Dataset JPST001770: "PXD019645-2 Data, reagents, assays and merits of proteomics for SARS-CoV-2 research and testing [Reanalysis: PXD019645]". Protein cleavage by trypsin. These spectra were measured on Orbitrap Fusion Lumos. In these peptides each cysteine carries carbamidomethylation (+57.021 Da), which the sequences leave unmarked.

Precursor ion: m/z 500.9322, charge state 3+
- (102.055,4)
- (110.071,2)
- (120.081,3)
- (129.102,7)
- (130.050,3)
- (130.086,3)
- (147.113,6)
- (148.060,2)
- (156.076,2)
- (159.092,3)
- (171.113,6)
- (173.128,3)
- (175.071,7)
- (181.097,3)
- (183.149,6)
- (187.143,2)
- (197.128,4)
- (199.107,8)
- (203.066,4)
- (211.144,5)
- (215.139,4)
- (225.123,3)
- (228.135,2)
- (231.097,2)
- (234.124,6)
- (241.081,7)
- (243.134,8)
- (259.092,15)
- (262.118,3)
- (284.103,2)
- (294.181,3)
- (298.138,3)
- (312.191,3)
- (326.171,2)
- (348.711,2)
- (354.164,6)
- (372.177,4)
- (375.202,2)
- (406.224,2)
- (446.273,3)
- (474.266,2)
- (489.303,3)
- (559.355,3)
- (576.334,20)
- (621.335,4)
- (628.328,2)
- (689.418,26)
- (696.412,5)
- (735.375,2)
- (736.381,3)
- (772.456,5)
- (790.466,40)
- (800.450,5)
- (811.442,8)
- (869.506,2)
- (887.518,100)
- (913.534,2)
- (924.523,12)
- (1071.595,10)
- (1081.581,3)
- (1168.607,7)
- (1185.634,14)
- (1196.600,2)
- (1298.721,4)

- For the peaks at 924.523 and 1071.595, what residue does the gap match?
  Here the gap is 147.072, a match for phenylalanine (F) with its residue mass of 147.068.

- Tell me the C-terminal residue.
  K, that is, lysine.

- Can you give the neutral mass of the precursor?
  Result 1499.775 Da; calc: (m/z − 1.00728) × 3.

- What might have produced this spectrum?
  DSINFLDHINGKK
Posterior probability: 99%
Not ruled out: none

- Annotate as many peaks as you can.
    147.113 y1
  446.273 y4
  559.355 y5
  696.412 y6
  348.711 y6^2
  811.442 y7
  406.224 y7^2
  924.523 y8
  1071.595 y9
  1185.634 y10
  1298.721 y11
  203.066 b2
  129.102 y1-18
  130.086 y1-17
  1168.607 y10-17
  298.138 b3-18
  175.071 a2
  375.202 internal-INF
  110.071 imm. H
  120.081 imm. F

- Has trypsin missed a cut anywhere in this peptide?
  The sequence shows 1: after K12.